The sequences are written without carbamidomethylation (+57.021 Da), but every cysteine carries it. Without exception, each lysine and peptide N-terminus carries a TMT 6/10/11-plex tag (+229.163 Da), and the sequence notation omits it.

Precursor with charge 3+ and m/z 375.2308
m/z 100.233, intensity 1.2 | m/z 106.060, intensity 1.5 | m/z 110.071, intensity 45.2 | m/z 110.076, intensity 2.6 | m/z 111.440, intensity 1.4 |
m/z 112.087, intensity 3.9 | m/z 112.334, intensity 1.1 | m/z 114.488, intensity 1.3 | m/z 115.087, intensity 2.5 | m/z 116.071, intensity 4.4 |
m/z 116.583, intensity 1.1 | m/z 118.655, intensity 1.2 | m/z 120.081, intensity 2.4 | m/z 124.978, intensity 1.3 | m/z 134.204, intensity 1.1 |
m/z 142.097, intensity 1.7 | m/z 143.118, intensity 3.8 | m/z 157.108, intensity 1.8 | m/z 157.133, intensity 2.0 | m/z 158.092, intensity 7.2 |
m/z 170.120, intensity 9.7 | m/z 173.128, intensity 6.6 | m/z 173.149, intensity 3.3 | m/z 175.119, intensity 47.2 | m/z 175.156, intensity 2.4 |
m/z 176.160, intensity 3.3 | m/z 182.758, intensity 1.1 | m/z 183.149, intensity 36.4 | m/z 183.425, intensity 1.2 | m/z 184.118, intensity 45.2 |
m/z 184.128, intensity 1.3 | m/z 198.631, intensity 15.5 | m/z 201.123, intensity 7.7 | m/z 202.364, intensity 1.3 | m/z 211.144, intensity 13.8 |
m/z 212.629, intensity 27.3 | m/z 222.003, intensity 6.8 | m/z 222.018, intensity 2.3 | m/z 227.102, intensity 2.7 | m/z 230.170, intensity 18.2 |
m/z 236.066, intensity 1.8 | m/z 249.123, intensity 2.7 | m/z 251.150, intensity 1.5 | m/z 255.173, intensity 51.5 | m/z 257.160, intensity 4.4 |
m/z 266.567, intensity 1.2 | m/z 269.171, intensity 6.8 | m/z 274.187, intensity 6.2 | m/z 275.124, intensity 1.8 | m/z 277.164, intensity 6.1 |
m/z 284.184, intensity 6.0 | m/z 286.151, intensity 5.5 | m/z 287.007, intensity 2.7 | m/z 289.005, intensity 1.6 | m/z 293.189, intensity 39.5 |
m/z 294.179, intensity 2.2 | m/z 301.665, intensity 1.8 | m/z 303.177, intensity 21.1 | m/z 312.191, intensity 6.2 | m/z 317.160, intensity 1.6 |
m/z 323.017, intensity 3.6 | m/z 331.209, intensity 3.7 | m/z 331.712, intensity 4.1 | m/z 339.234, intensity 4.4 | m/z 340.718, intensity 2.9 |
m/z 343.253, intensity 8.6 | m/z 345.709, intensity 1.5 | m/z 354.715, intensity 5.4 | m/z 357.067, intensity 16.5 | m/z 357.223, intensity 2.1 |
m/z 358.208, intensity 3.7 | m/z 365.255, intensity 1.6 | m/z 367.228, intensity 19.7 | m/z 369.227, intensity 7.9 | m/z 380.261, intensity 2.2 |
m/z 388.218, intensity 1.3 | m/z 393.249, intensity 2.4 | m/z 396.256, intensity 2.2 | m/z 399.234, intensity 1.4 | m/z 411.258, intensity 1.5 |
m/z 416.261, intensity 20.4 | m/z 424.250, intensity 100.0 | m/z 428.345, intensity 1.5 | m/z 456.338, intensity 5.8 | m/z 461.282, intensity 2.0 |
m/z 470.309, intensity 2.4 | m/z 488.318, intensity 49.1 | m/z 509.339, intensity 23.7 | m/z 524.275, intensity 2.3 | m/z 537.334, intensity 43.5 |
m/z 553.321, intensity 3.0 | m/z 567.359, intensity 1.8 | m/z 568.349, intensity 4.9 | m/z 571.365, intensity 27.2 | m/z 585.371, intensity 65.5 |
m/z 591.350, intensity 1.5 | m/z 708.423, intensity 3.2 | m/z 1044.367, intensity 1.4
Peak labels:
175.119  y1 +R
303.177  y2 +Q
416.261  y3 +I
553.321  y4 +H
277.164  y4++
343.253  b1 +L
456.338  b2 +L
571.365  b3 +D
708.423  b4 +H
354.715  b4++
411.258  b5++ +I
157.108  y1-H2O
158.092  y1-NH3
286.151  y2-NH3
399.234  y3-NH3
345.709  b4-H2O++
428.345  a2
369.227  precursor-H2O+++
110.071  imm. H
112.087  imm. R-NH3
230.170  whole tag
Leading candidate: LLDHIQR
Chance of being right: 0.99
Mods: only the fixed ones; Monoisotopic mass: 1122.6712 Da; Precursor mass error: -0.6 ppm; Explained intensity: 25%; Backbone bonds with an ion: 6 of 6; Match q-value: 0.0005; Protein match: DEAD/DEAH box helicase (E8L03_05165, A0ABX6NKZ1); Protein's organism: Oceanidesulfovibrio marinus; Precursor neutral mass: 1122.671 Da; Residues the ladder does not order: none

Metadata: The biological source of the sample is Oceanidesulfovibrio marinus. Conditions of this sample: run type: fraction series; strain: CS1; material: cells. Peptides were produced with trypsin as the protease. Instrument: Q Exactive Plus (fragmentation by HCD).